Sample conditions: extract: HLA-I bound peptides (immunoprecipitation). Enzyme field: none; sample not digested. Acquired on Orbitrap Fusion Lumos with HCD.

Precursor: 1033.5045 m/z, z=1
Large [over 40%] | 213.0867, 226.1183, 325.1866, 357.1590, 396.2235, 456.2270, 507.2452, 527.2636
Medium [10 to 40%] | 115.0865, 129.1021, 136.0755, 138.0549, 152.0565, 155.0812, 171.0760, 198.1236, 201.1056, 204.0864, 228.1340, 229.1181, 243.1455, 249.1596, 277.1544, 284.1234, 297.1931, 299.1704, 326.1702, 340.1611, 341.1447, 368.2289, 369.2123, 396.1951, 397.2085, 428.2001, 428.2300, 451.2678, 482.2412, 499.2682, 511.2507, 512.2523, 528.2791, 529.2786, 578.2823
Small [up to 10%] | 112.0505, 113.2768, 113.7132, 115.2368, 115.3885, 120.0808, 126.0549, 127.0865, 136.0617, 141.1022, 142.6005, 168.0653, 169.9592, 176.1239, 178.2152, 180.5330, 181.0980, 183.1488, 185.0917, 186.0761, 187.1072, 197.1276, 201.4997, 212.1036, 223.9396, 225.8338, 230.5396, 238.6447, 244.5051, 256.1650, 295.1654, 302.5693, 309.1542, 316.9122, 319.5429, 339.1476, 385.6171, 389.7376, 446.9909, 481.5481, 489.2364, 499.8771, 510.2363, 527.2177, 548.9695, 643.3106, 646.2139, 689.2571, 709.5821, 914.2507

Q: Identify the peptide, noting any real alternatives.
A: MPQVAPDLY
Match confidence: near certain, 98%

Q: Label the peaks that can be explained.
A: 396.2235 internal-PQVA, 456.2270 b(4), 325.1866 internal-PQV, 357.1590 b(3), 507.2452 y(4), 527.2636 b(5), 326.1702 internal-PDL, 428.2300 a(4), 499.2682 a(5), 578.2823 y(5), 136.0755 Imm-Y, 201.1056 a(2), 284.1234 internal-APD, 277.1544 y(2)-H2O, 397.2085 internal-APDL, 299.1704 internal-QVA, 295.1654 y(2), 489.2364 y(4)-H2O, 510.2363 b(5)-NH3

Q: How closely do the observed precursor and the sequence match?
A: Referenced to the computed m/z of 1033.5023, the error is +2.1 ppm.

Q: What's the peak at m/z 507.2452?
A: mz=507.2452; ion=y(4); description=the last 4 residues (PDLY), charge 1+

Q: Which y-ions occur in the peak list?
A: y2, y4 and y5.